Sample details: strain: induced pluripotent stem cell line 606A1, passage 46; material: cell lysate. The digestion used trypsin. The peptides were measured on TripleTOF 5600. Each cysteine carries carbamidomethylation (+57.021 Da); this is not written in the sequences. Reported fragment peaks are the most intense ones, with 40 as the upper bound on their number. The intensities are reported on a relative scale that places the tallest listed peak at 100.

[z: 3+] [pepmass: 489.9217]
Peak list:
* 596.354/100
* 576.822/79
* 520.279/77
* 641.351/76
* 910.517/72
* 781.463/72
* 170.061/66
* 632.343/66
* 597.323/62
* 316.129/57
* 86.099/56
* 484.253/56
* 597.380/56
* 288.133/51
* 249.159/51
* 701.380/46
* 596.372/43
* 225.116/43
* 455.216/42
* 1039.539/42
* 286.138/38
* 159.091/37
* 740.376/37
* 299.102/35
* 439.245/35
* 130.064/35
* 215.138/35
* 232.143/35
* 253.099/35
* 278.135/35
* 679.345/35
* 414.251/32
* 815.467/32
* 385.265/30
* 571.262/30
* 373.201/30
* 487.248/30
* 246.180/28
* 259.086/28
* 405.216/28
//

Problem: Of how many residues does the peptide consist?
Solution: 12 residues long.

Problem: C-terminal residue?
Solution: R, arginine.

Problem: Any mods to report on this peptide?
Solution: No.

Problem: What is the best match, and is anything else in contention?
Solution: WELEEGKPNPLR (very strong)

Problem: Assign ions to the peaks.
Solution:
* 86.099 = L/I immonium
* 159.091 = W immonium
* 288.133 = a2
* 316.129 = b2
* 484.253 = prec-NH3 3+
* 520.279 = y9 2+
* 576.822 = y10 2+
* 596.354 = y5
* 632.343 = y11-H2O 2+
* 641.351 = y11 2+
* 781.463 = y7
* 910.517 = y8
* 1039.539 = y9

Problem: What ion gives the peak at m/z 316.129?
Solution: The annotation at m/z 316.129 is b2, which stands for the first 2 residues (WE), charge 1+.

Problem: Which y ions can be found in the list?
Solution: y5, y7, y8, y9, y10 and y11.